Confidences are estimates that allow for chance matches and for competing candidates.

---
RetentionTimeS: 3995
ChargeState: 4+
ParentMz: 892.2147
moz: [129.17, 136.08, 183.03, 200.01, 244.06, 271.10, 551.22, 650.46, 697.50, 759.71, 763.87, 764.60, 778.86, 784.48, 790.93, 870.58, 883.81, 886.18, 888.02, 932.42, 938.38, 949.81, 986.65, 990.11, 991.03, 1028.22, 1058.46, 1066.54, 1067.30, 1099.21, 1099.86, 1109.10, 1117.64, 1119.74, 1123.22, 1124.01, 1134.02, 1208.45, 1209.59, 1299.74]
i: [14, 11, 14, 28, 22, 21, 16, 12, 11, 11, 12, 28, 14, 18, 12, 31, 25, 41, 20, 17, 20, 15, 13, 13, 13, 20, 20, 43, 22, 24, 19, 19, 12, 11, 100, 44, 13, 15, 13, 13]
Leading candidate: AQAVDIETRKPLEPESEFIIKVQDINDNEPK
Confidence: very likely, 90%
Mods: none
Mass error: -0.4 ppm
Share of listed intensity explained: 34%
Source protein: Cadherin-12 (Cdh12, Q5RJH3)
Organism: Mus musculus
Fragment ions:
* 129.17 = y1-H2O+
* 136.08 = b3++
* 183.03 = b2-NH3+
* 200.01 = b2+
* 244.06 = y2+
* 271.10 = b3+
* 650.46 = y11++
* 888.02 = p-H2O++++
* 938.38 = b17-H2O++
* 990.11 = y25+++
* 1058.46 = y18++
* 1066.54 = y27+++
* 1099.21 = y28+++
* 1134.02 = b20++
* 1299.74 = y11+

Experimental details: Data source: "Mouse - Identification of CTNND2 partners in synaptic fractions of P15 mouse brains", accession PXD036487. Sample species: Mus musculus. Recorded for this sample: strain: Swiss; material: brain synaptic membrane fraction; time: postnatal day 15. Protease used: trypsin. Mass spectrometer: Orbitrap Fusion. Fragmentation method: HCD. Fragment m/z values are accurate only to about 0.5.